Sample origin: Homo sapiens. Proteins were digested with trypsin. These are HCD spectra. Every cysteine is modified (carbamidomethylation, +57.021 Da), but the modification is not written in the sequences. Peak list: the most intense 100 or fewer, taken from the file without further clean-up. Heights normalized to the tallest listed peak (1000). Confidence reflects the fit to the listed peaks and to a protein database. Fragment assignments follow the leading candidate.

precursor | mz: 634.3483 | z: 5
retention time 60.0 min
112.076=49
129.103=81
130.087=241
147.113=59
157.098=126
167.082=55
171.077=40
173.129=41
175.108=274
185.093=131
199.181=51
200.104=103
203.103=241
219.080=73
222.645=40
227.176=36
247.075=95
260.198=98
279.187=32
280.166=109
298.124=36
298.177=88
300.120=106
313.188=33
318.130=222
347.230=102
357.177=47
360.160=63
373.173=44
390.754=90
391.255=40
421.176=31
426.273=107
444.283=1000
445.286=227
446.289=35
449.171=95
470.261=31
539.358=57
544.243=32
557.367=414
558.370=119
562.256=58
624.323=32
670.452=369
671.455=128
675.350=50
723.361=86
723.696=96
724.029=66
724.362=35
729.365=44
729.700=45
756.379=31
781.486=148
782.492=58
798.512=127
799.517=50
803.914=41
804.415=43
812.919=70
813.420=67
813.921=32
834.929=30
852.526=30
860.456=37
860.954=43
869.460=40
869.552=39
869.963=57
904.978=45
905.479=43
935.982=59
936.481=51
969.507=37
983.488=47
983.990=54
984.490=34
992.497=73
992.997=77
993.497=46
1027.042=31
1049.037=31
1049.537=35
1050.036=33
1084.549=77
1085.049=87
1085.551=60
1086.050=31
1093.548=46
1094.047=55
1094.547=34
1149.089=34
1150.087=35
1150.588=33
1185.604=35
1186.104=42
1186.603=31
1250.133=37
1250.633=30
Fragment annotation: 147.11 [y1], 260.20 [y2], 347.23 [y3], 444.28 [y4], 222.65 [y4^2+], 557.37 [y5], 279.19 [y5^2+], 670.45 [y6], 798.51 [y7], 869.55 [y8], 203.10 [b2], 318.13 [b3], 449.17 [b4], 562.26 [b5], 935.98 [b16^2+], 624.32 [b16^3+], 1093.55 [b19^2+], 729.37 [b19^3+], 1150.09 [b20^2+], 1185.60 [b21^2+], 129.10 [y1-H2O], 130.09 [y1-NH3], 426.27 [y4-H2O], 539.36 [y5-H2O], 781.49 [y7-NH3], 390.75 [y7-H2O^2+], 852.53 [y8-NH3], 185.09 [b2-H2O], 300.12 [b3-H2O], 544.24 [b5-H2O], 175.11 [a2], 421.18 [a4], 199.18 [int. IL-CO], 200.10 [int. AQ], 219.08 [int. MS], 227.18 [int. IL], 247.08 [int. DM], 280.17 [int. LPS-H2O], 298.18 [int. LPS], 313.19 [int. IAQ], 357.18 [int. LNE], 360.16 [int. DMI], 470.26 [int. ILNE], 391.26 [y7-H2O^2+ isotope], 445.29 [y4 isotope], 446.29 [y4 2nd isotope], 558.37 [y5 isotope], 671.46 [y6 isotope], 729.70 [b19^3+ isotope], 782.49 [y7-NH3 isotope], 799.52 [y7 isotope], 936.48 [b16^2+ isotope], 1094.05 [b19^2+ isotope], 1094.55 [b19^2+ 2nd isotope], 1150.59 [b20^2+ isotope], 1186.10 [b21^2+ isotope], 1186.60 [b21^2+ 2nd isotope]
Best candidate: TTDMILNEIKQGKFHNPMSIAQILPSLK
Conf.: high
Elemental formula: C141H235N37O41S2 | Monoisotopic mass: 3166.6883 Da | Explained intensity: 74% | Cleavages seen: 14 of 27 | Organism: Homo sapiens | Neutral mass: 3166.705 Da